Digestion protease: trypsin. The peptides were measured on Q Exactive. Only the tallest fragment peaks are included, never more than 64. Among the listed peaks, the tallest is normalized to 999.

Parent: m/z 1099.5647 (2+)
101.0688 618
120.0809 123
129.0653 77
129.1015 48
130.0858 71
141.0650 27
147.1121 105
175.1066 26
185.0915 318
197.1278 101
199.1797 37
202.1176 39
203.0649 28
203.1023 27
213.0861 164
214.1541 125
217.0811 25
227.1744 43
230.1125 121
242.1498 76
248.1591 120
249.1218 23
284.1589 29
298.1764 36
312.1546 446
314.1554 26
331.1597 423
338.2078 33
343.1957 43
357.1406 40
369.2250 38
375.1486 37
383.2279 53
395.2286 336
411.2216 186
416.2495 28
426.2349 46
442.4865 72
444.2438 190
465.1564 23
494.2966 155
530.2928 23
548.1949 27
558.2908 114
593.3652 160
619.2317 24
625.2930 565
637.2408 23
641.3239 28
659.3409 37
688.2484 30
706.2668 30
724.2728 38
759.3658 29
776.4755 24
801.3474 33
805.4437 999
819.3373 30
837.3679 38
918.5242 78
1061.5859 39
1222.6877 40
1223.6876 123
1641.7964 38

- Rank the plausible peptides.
  1) TTQILSDFDTSAIPDVVFTK (99%)

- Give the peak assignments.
  immonium F	120.0809
y1-H2O	129.1015
y1-NH3	130.0858
y1	147.1121
a2	175.1066
b2-H2O	185.0915
internal-IL-CO	199.1797
internal-TQ-CO	202.1176
internal-SD	203.0649
b2	203.1023
internal-PD	213.0861
internal-QI-CO	214.1541
internal-DT	217.0811
internal-IL	227.1744
internal-TQ	230.1125
internal-QI	242.1498
y2	248.1591
internal-FT	249.1218
internal-PDV	312.1546
b3	331.1597
internal-TQI	343.1957
internal-DTSA	375.1486
y3	395.2286
internal-PDVV	411.2216
a4	416.2495
b4-H2O	426.2349
b4	444.2438
y4	494.2966
y10-NH3++	530.2928
internal-PDVVF	558.2908
y5	593.3652
internal-PDVVFT	659.3409
y7	805.4437
y8	918.5242
y15	1641.7964

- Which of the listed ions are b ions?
  b2, b3 and b4.

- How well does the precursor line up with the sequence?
  Using the theoretical m/z of 1099.5650, one obtains an error of -0.3 ppm.

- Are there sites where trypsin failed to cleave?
  No missed sites.